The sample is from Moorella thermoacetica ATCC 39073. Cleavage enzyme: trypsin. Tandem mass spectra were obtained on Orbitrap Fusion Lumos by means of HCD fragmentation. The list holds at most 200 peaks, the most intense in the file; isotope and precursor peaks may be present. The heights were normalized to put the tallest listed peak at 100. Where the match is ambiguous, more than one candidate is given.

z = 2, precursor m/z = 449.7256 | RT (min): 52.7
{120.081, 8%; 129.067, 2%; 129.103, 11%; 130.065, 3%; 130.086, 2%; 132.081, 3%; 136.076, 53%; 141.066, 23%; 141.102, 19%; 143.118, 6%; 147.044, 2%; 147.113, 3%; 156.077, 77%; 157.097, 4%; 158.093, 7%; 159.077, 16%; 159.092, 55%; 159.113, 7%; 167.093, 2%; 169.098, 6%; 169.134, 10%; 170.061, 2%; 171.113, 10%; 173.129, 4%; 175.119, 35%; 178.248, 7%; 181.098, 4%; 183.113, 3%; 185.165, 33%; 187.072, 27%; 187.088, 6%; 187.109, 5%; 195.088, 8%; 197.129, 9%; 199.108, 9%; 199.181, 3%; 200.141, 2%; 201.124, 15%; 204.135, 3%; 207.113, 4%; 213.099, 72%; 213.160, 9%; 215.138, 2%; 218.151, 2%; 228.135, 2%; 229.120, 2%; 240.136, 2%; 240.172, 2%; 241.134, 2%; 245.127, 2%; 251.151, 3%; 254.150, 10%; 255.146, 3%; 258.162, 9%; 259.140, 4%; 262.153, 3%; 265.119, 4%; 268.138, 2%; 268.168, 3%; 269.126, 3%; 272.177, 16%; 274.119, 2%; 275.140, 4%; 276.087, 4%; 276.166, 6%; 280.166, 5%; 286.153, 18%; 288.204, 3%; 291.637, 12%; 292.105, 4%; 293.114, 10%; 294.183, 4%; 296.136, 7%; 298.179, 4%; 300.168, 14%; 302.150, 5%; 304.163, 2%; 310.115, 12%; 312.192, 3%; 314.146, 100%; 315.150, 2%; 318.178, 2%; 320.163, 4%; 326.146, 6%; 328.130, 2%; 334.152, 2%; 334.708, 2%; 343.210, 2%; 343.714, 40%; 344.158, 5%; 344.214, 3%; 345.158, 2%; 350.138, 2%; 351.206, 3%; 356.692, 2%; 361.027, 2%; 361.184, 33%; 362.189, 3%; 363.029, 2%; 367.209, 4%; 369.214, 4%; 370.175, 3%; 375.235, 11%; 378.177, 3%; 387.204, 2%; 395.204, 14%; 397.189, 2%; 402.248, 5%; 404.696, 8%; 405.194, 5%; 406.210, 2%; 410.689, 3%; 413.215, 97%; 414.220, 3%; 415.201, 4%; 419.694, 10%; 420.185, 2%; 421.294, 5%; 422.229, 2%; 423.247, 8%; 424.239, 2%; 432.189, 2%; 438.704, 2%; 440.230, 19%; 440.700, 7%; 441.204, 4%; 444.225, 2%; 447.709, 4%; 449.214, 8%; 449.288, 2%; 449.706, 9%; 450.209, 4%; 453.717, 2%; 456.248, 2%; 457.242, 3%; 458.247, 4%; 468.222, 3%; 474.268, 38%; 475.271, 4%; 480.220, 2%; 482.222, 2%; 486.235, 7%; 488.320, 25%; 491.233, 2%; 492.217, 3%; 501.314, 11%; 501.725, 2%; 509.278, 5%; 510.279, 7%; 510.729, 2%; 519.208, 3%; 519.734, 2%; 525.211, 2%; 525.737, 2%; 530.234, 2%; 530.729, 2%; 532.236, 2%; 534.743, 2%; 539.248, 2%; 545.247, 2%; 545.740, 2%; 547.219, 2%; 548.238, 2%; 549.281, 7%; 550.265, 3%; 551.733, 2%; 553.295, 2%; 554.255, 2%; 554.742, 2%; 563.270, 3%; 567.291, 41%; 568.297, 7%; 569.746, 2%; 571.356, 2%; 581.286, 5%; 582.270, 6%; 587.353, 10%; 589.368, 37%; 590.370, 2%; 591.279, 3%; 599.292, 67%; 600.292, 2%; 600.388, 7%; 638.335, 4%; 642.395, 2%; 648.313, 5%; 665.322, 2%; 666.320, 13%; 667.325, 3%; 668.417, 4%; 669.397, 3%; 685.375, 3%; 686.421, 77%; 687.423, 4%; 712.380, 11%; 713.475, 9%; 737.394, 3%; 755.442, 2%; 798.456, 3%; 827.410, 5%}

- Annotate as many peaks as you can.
    156.077 y1
  159.077 a2
  159.092 imm. W
  187.072 b2
  195.088 y2-18
  207.113 y4^2
  213.099 y2
  296.136 y3-18
  314.146 y3
  315.150 y3 13C
  356.692 y6^2
  387.204 int(WVT)
  395.204 y4-18
  413.215 y4
  414.220 y4 13C
  415.201 int(DLW)
  444.225 int(WVTG)
  468.222 b4-18
  486.235 b4
  567.291 b5-18
  568.297 b5-18 13C
  581.286 y5-18
  599.292 y5
  600.292 y5 13C
  712.380 y6
  827.410 y7

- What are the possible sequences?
  1. ADLWVTGH (99%)

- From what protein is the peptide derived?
  Phosphoesterase (Moth_0919, Q2RK03), residues 120 to 127 (not unique: other genes encoding it, 1).

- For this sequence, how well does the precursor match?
  m/z (calc) = 449.7245; error = +2.4 ppm.

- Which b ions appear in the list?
  b2 and b4.